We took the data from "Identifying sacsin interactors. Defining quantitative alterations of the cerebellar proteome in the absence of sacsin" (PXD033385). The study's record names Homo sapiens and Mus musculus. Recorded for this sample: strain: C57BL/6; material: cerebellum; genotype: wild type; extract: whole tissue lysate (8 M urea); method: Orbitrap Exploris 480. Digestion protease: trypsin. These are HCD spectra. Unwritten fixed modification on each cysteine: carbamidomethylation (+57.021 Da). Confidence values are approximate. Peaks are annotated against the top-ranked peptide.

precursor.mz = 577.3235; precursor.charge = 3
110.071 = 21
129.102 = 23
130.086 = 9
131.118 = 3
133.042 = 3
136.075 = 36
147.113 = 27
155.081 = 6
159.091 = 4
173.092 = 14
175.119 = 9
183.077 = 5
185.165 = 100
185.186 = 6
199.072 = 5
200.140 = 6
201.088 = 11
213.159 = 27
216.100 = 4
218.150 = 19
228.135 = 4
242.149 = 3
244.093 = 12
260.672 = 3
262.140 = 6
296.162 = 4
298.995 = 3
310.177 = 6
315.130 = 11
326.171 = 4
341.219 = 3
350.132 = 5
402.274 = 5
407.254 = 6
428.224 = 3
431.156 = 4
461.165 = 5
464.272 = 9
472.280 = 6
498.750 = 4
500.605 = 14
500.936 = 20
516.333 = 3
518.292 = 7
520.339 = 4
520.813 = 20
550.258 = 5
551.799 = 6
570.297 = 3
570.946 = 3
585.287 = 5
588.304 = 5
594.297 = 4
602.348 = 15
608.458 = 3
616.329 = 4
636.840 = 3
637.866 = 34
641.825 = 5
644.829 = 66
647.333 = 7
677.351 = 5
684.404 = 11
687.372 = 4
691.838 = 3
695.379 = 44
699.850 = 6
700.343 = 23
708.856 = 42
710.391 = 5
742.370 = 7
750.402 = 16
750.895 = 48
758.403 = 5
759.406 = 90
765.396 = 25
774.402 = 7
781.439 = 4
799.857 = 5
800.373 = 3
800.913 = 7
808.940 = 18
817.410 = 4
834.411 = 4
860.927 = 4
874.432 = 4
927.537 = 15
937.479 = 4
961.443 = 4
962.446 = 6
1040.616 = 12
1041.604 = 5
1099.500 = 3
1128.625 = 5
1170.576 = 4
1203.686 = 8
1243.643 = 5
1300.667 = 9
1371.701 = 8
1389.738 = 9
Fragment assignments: 129.102 is y1-H2O | 130.086 is y1-NH3 | 136.075 is immonium Y | 147.113 is y1 | 155.081 is PG internal | 185.165 is a2 | 200.140 is y2-H2O | 213.159 is b2 | 216.100 is QD-CO internal | 218.150 is y2 | 228.135 is VQ internal | 244.093 is QD internal | 315.130 is QDA internal | 341.219 is b3 | 350.132 is DAY internal | 402.274 is y4 | 464.272 is y9++ | 520.813 is y10++ | 602.348 is y11++ | 637.866 is y12++ | 684.404 is y7 | 695.379 is y13++ | 750.402 is y14-H2O++ | 750.895 is y14-NH3++ | 759.406 is y14++ | 808.940 is y15++ | 927.537 is y9 | 1040.616 is y10 | 1203.686 is y11 | 1389.738 is y13
Suggested sequence: LVQDAYLSRPGQALAK
Conf.: high
Alternative assignments: none
PTMs: none | Chemical formula: C77H128N22O23 | Theoretical neutral mass: 1728.9523 Da | Matched intensity: 55% | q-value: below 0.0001 | Protein's organism: Mus musculus | Measured neutral mass: 1728.949 Da